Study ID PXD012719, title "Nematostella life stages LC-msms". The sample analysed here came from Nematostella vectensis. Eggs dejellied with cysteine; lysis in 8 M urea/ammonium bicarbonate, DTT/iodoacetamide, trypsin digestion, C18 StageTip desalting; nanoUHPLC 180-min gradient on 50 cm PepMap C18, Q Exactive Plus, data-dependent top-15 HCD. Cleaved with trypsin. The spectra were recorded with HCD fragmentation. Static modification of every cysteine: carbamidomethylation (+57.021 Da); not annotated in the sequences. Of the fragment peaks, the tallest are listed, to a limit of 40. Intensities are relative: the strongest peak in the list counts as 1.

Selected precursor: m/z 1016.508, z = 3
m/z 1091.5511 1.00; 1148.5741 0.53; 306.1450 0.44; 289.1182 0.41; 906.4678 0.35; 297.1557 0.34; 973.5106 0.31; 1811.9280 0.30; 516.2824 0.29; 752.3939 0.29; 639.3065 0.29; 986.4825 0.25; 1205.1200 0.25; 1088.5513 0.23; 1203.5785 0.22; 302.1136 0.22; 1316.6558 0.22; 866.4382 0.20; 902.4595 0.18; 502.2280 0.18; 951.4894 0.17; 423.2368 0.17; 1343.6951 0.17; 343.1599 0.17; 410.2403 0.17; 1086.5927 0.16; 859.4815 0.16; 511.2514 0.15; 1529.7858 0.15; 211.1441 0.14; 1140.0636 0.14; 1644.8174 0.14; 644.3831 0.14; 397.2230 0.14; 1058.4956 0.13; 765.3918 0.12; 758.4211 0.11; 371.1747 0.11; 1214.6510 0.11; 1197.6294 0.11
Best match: LGGDPAQINPLCPADLVIDHSVQVDFTR - probable
Mods: only the fixed ones
Molecular formula: C133H211N37O43S
Source protein: Cytoplasmic aconitate hydratase (NEMVEDRAFT_v1g93721, A7RU37)
Observed mass: 3046.502 Da
Order taken from the database: L1-D4, P5-A6, P10-L11, P13-V17, S21-V22, Q23-D25, F26-R28
Marked peaks: 211.14 -> int. PL | 297.16 -> int. PAQ | 343.16 -> b4 | 371.17 -> int. PLC | 410.24 -> int. PAQI | 423.24 -> y3 | 511.25 -> b6 | 639.31 -> b7 | 752.39 -> b8 | 765.39 -> y6 | 866.44 -> b9 | 906.47 -> y16^2 | 951.49 -> y8 | 986.48 -> y17^2 | 1088.55 -> y9 | 1091.55 -> y19^2 | 1140.06 -> y20-NH3^2 | 1148.57 -> y20^2 | 1203.58 -> y10 | 1205.12 -> y21^2 | 1316.66 -> y11 | 1811.93 -> y16